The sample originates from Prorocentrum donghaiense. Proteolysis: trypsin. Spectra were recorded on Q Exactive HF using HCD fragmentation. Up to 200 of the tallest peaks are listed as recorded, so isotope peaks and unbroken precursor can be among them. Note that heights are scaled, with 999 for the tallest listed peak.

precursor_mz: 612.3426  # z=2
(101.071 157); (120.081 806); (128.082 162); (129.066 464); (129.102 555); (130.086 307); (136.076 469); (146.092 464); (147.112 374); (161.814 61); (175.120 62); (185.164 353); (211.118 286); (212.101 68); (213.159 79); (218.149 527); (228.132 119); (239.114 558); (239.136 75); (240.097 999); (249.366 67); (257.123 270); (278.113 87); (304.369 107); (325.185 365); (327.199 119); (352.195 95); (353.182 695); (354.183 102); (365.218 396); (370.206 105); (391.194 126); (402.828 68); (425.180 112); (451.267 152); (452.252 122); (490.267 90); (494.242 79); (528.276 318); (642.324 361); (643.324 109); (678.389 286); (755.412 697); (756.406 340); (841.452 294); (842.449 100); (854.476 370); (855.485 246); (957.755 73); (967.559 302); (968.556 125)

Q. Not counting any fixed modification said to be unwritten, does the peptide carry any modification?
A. The answer is no.

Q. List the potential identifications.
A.
  QQLVINYFAK	99%

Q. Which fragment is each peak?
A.
- 101.071: a1
- 120.081: imm(F)
- 129.102: y1-H2O
- 130.086: y1-NH3
- 136.076: imm(Y)
- 147.112: y1
- 185.164: internal-LV-CO
- 213.159: internal-LV
- 218.149: y2
- 228.132: internal-IN
- 239.114: b2-H2O
- 240.097: b2-NH3
- 257.123: b2
- 278.113: internal-NY
- 327.199: internal-VIN
- 352.195: b3-H2O
- 353.182: b3-NH3
- 354.183: b3-NH3 M+1
- 365.218: y3
- 370.206: b3
- 391.194: internal-INY
- 425.180: internal-NYF
- 451.267: b4-H2O
- 452.252: b4-NH3
- 490.267: internal-VINY
- 528.276: y4
- 642.324: y5
- 643.324: y5 M+1
- 678.389: b6-H2O
- 755.412: y6
- 841.452: b7-H2O
- 842.449: b7-H2O M+1
- 854.476: y7
- 855.485: y7 M+1
- 967.559: y8
- 968.556: y8 M+1

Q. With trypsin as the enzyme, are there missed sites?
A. There are none.

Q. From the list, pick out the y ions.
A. y1, y2, y3, y4, y5, y6, y7 and y8.